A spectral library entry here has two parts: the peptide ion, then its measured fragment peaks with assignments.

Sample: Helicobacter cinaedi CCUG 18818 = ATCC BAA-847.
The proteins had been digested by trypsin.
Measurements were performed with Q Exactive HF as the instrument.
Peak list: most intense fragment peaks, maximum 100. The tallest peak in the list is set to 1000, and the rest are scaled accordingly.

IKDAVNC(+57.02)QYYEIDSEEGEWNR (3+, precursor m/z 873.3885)
1) 101.071   48 Q immonium
2) 102.055   55 E immonium
3) 129.102   276
4) 136.076   547 Y immonium
5) 147.113   70
6) 159.092   59 W immonium
7) 175.119   136 y1
8) 187.071   48 internal DA
9) 197.129   44
10) 201.123   48 internal ID-28
11) 212.102   108
12) 213.702   59
13) 215.139   41
14) 217.082   53 internal SE
15) 226.118   225
16) 228.134   151
17) 229.118   40 internal ID
18) 230.114   65
19) 242.186   74 b2
20) 244.129   84 internal KD
21) 261.157   53
22) 265.118   74 internal YE-28
23) 272.134   75 y2-17
24) 275.080   67 internal NC(+57.02)
25) 286.140   47 internal DAV
26) 289.097   92 internal C(+57.02)Q
27) 289.163   106 y2
28) 293.113   165 internal YE
29) 299.138   81 internal YY-28
30) 304.024   89
31) 309.156   61
32) 311.171   83
33) 314.099   55
34) 315.166   45 internal KDA
35) 317.218   124
36) 327.133   47 internal YY
37) 327.168   54
38) 329.182   42
39) 343.160   41
40) 372.187   52
41) 403.138   109 internal NC(+57.02)Q
42) 408.224   53
43) 414.234   55 internal KDAV
44) 426.234   71
45) 428.251   64 b4
46) 437.216   48
47) 438.197   52
48) 442.228   51
49) 446.259   62
50) 452.159   52 internal C(+57.02)QY
51) 455.226   108
52) 458.214   47 y3-17
53) 473.233   79
54) 475.240   316 y3
55) 524.251   68
56) 527.319   104 b5
57) 532.764   67
58) 536.283   91
59) 537.267   51
60) 554.294   189
61) 560.304   126
62) 566.203   82 internal NC(+57.02)QY
63) 572.304   54
64) 604.284   83 y4
65) 641.360   71 b6
66) 661.305   709 y5
67) 671.341   98
68) 688.367   177
69) 743.382   83
70) 772.335   77 y6-18
71) 790.347   532 y6
72) 801.388   48 b7
73) 803.388   372
74) 912.420   48 b8-17
75) 916.476   345
76) 919.391   269 y7
77) 929.451   143 b8
78) 988.404   48 y8-18
79) 989.405   50 y15^2+
80) 1006.422   696 y8
81) 1008.417   78
82) 1026.524   68
83) 1027.505   207
84) 1044.533   347
85) 1092.523   180 b9
86) 1103.440   90 y9-18
87) 1104.422   94 y9-17
88) 1121.450   903 y9
89) 1158.541   48
90) 1175.572   1000
91) 1216.510   56
92) 1234.531   321 y10
93) 1255.579   82 b10
94) 1274.644   289
95) 1345.572   82 y11-18
96) 1363.577   175 y11
97) 1375.690   302
98) 1384.629   133 b11
99) 1486.710   45
100) 1526.636   75 y12
Conf.: 99%

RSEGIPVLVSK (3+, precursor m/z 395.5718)
1) 102.056   19 E immonium
2) 110.072   62
3) 112.087   16 R-17 immonium
4) 115.087   12
5) 120.081   40
6) 129.102   173 y1-18
7) 130.065   14
8) 130.086   71 y1-17
9) 136.076   37
10) 143.118   24
11) 147.113   121 y1
12) 155.081   15
13) 157.110   27
14) 157.134   89
15) 158.060   12
16) 159.092   15
17) 169.134   283 internal PV-28
18) 173.092   15
19) 173.128   18
20) 175.119   35
21) 185.128   30
22) 185.165   76 internal VL-28
23) 187.108   14 internal VS
24) 197.129   242 internal PV
25) 199.120   14
26) 201.087   11
27) 201.123   15
28) 202.049   17
29) 213.160   74 internal VL
30) 214.004   11
31) 215.139   34 y4-17^2+
32) 216.134   56 y2-18
33) 226.121   11
34) 227.115   19 b2-17
35) 234.145   284 y2
36) 243.134   12
37) 244.141   26 b2
38) 251.151   16
39) 258.147   28
40) 267.110   28
41) 300.192   20 internal LVS
42) 304.010   16
43) 310.212   247 internal IPV
44) 312.227   11 internal VLV
45) 321.713   212 y6^2+
46) 328.162   14
47) 333.213   152 y3
48) 345.190   40 a3
49) 356.157   21 b3-17
50) 373.183   189 b3
51) 381.287   47
52) 385.184   12
53) 397.244   21
54) 402.210   143 a4
55) 409.281   58 internal PVLV
56) 412.185   18
57) 413.178   25 b4-17
58) 413.226   11
59) 429.222   14
60) 430.205   1000 b4
61) 446.298   257 y4
62) 447.231   19
63) 483.267   15
64) 483.769   17
65) 496.314   23 internal PVLVS
66) 498.267   31
67) 515.294   495 a5
68) 526.297   10
69) 543.289   357 b5
70) 545.367   132 y5
71) 584.320   15
72) 589.332   14
73) 597.338   11
74) 624.407   12 y6-18
75) 642.419   245 y6
76) 711.412   14
77) 712.381   16
78) 739.400   15
79) 757.371   29
80) 886.404   16
81) 887.419   12
Conf.: 99%

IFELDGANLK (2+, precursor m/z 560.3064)
1) 101.071   14 internal GA-28
2) 102.056   22 E immonium
3) 104.053   169
4) 104.106   13
5) 114.853   15
6) 120.081   833 F immonium
7) 121.807   18
8) 125.071   42
9) 127.077   36
10) 127.087   400
11) 129.065   16 internal GA
12) 129.102   160 y1-18
13) 130.087   45 y1-17
14) 134.832   16
15) 136.076   33
16) 138.506   18
17) 147.113   123 y1
18) 159.091   104
19) 162.839   18
20) 170.059   27
21) 175.090   478
22) 186.059   21
23) 197.129   55
24) 203.085   381
25) 215.138   28
26) 220.654   21
27) 225.123   45
28) 226.119   50
29) 233.165   1000 a2
30) 237.124   37
31) 243.109   76 internal GAN
32) 244.092   51 internal DGA
33) 244.131   30
34) 249.123   201 internal FE-28
35) 256.144   149
36) 260.197   89 y2
37) 261.159   430 b2
38) 267.124   34
39) 277.118   182 internal FE
40) 284.139   248
41) 300.169   25
42) 304.018   141
43) 332.193   36
44) 340.153   51
45) 354.180   31
46) 356.192   61 internal GANL
47) 357.213   78 y3-17
48) 374.241   169 y3
49) 389.214   270
50) 390.206   122 b3
51) 393.217   135
52) 397.172   59
53) 397.225   33
54) 415.182   58 internal ELDG
55) 426.201   53
56) 443.224   41
57) 445.277   72 y4
58) 454.189   41
59) 455.256   35
60) 467.261   36
61) 468.210   70
62) 471.222   107
63) 485.273   74 b4-18
64) 497.287   47
65) 502.298   638 y5
66) 521.278   24
67) 525.286   51
68) 556.312   28
69) 567.283   31
70) 582.266   43
71) 583.232   36
72) 584.301   37
73) 599.314   28 y6-18
74) 600.273   61
75) 617.324   324 y6
76) 618.315   44 b5
77) 622.295   31
78) 688.379   118
79) 695.336   33
80) 730.410   447 y7
81) 768.412   36
82) 785.430   377
83) 841.438   164 y8-18
84) 859.452   652 y8
85) 916.472   65
86) 989.469   25
87) 1006.523   314 y9
Conf.: 99%

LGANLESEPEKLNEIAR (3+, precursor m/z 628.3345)
1) 102.055   134 E immonium
2) 110.072   583
3) 129.066   79 internal GA
4) 129.102   331
5) 130.087   90
6) 136.076   168
7) 143.118   103 a2
8) 147.112   128
9) 158.093   57 y1-17
10) 171.077   55
11) 171.113   530 b2
12) 173.092   56
13) 175.119   290 y1
14) 183.113   81
15) 185.165   70
16) 186.087   140 internal AN
17) 187.144   103
18) 188.071   94
19) 189.087   63 internal ES-28
20) 197.128   110
21) 199.072   98 internal ES-18
22) 199.107   94 internal EP-28
23) 200.139   196 internal NL-28
24) 214.156   103 a3
25) 215.139   104 internal LE-28
26) 217.082   115 internal ES
27) 227.103   163 internal EP
28) 228.134   116 internal NL
29) 232.140   62
30) 240.135   77
31) 242.151   108 b3
32) 243.109   170 internal GAN
33) 243.135   93 internal LE
34) 246.156   84 y2
35) 254.150   63
36) 257.140   149
37) 260.197   101
38) 268.107   78
39) 285.134   232
40) 304.031   54
41) 304.162   218
42) 311.172   182
43) 312.156   53
44) 328.141   261
45) 328.198   90 a4
46) 339.166   68 b4-17
47) 355.198   140 internal PEK
48) 356.193   172 b4
49) 357.175   105 internal NLE
50) 359.239   130 y3
51) 386.168   65
52) 416.286   128
53) 422.256   101 y7^2+
54) 424.255   150
55) 464.761   58
56) 469.279   56 b5
57) 485.244   61
58) 488.285   89 y4
59) 502.273   54
60) 506.220   108
61) 513.230   85
62) 533.284   85
63) 535.303   757 y9^2+
64) 577.257   287
65) 590.818   135 y10-18^2+
66) 602.326   370 y5
67) 641.326   66
68) 643.341   209 y11^2+
69) 644.201   57
70) 669.321   63
71) 676.322   68
72) 698.859   169 y12-18^2+
73) 707.862   233 y12^2+
74) 708.366   235 y12^2+ isotope
75) 715.410   408 y6
76) 718.349   127
77) 764.403   146 y13^2+
78) 806.383   68
79) 821.423   110 y14^2+
80) 831.451   59
81) 843.506   262 y7
82) 849.378   87
83) 850.393   69
84) 856.939   62 y15^2+
85) 857.447   77 y15^2+ isotope
86) 876.952   80
87) 877.436   75
88) 885.454   254 y16^2+
89) 897.382   54
90) 928.510   664
91) 972.548   125 y8
92) 979.429   55
93) 996.457   57
94) 1014.540   59
95) 1052.575   66 y9-17
96) 1069.600   1000 y9
97) 1198.636   95 y10
98) 1285.671   287 y11
99) 1414.716   135 y12
100) 1415.739   80
Conf.: 99%

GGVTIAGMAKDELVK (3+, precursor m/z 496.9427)
1) 101.071   51 internal AG-28
2) 104.053   58 M immonium
3) 113.071   30
4) 115.050   75 b2
5) 120.081   93
6) 128.107   40
7) 129.066   27 internal AG
8) 129.102   350 y1-18
9) 129.113   26
10) 130.086   215 y1-17
11) 136.076   28
12) 141.102   20
13) 142.123   22
14) 143.118   39
15) 147.113   327 y1
16) 157.134   88 internal IA-28
17) 161.074   28
18) 169.097   25
19) 169.133   44
20) 173.129   62 internal VT-28
21) 180.101   21
22) 183.113   34 internal VT-18
23) 185.129   49 internal IA
24) 185.165   60 internal LV-28
25) 186.124   35 a3
26) 187.125   25
27) 187.144   1000 internal TI-28
28) 197.129   52 internal TI-18
29) 199.181   30
30) 200.139   52 internal AK
31) 201.124   123 internal VT
32) 213.160   25 internal LV
33) 214.118   122 b3
34) 215.085   25
35) 215.139   309 internal TI
36) 242.150   41 internal IAG
37) 244.166   35
38) 245.077   23 internal DE
39) 246.181   97 y2
40) 258.147   39 internal GVT
41) 260.106   63 internal AGM
42) 270.146   23
43) 286.177   44 internal TIA
44) 296.198   22
45) 297.157   85 b4-18
46) 303.149   26
47) 303.997   54
48) 304.040   45
49) 315.167   84 b4
50) 325.226   30
51) 331.143   38 internal AGMA
52) 343.199   40 internal TIAG
53) 358.161   58 internal DEL
54) 359.267   35 y3
55) 362.205   22
56) 366.221   26 y6^2+
57) 382.244   28
58) 388.203   24 internal GMAK
59) 401.736   45 y7^2+
60) 410.240   24 b5-18
61) 449.197   27
62) 457.232   56 internal DELV
63) 459.237   22
64) 467.255   61 y8^2+
65) 471.931   22
66) 486.258   30 internal KDEL
67) 488.307   99 y4
68) 527.269   21
69) 531.285   572 y10^2+
70) 556.254   37
71) 557.293   27
72) 574.262   61
73) 585.330   83 y5-18
74) 586.321   28
75) 587.829   151 y11^2+
76) 588.339   70
77) 603.338   150 y5
78) 612.256   25
79) 632.275   37
80) 638.351   191 y12^2+
81) 656.365   63
82) 674.373   78
83) 703.302   91
84) 731.428   145 y6
85) 745.357   72
86) 787.406   24
87) 788.401   61
88) 802.470   279 y7
89) 816.391   168
90) 844.424   69
91) 887.467   25
92) 915.461   133
93) 917.447   52
94) 929.475   29
95) 933.515   75 y8
96) 990.525   304 y9
97) 1028.548   25
98) 1030.522   41
99) 1061.568   533 y10
100) 1129.609   24
Conf.: 99%